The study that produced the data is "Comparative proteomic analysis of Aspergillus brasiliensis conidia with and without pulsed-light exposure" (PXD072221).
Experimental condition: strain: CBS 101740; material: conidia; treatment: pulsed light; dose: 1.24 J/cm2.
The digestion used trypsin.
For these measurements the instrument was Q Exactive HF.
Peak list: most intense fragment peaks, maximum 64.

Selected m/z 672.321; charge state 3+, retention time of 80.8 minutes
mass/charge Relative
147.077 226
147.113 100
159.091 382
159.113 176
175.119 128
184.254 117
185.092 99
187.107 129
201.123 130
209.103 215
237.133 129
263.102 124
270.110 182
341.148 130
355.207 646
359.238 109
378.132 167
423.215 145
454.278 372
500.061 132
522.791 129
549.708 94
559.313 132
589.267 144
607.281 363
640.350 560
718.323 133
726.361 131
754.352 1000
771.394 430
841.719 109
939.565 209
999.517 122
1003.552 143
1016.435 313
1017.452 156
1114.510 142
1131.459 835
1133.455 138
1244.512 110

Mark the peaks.
147.11 y1, 355.21 y3, 454.28 y4, 640.35 y5, 771.39 y6, 999.52 y8, 607.28 b5, 754.35 b6, 1016.44 b8, 1131.46 b9, 201.12 y2-NH3, 589.27 b5-H2O, 209.10 int(HA), 237.13 int(VH), 263.10 int(FD), 423.22 int(WVH), 159.09 immonium W

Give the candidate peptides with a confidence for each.
DRFSTFFDDLMWVHAK
Probability correct: 99%

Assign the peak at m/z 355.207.
The peak at m/z 355.207 is assigned to y3, which represents the last 3 residues (HAK), charge 1+.

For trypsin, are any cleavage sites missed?
Missed cleavage count: 1; located after R2.